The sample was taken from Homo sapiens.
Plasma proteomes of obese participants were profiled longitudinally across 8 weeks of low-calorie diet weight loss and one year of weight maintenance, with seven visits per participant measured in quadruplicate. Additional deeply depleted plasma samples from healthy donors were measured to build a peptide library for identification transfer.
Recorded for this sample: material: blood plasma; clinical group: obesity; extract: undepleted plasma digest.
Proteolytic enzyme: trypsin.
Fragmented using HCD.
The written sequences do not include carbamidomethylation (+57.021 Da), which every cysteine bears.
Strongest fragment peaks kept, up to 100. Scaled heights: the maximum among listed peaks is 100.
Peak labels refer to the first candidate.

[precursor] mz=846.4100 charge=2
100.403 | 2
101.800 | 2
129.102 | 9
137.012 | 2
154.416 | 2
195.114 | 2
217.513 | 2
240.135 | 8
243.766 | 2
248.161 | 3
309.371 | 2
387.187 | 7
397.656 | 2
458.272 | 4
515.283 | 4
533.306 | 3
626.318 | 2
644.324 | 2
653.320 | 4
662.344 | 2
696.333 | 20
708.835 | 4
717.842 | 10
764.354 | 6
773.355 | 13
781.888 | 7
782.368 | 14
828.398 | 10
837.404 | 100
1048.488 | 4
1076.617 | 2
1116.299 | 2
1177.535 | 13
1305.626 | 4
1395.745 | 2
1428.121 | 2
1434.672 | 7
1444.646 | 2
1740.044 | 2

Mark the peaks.
248.161 is y2 +TK | 533.306 is y4 +RE | 662.344 is y5 +E | 1048.488 is y8 +EQE | 1177.535 is y9 +E | 1305.626 is y10 +K | 653.320 is y10^2+ | 1434.672 is y11 +E | 717.842 is y11^2+ | 781.888 is y12^2+ +K | 387.187 is b3 +EKE | 515.283 is b4 +K | 644.324 is b5 +E | 1444.646 is b11 | 129.102 is y1-H2O | 708.835 is y11-H2O^2+ | 240.135 is b2-H2O | 626.318 is b5-H2O | 764.354 is b12-H2O^2+ | 837.404 is prec-H2O^2+

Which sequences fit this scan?
* EKEKEEQEERETK [almost certain, 99%]

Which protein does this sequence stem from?
Immunoglobulin delta heavy chain (P0DOX3), residues 274 to 286; number of other genes with the same peptide: 1.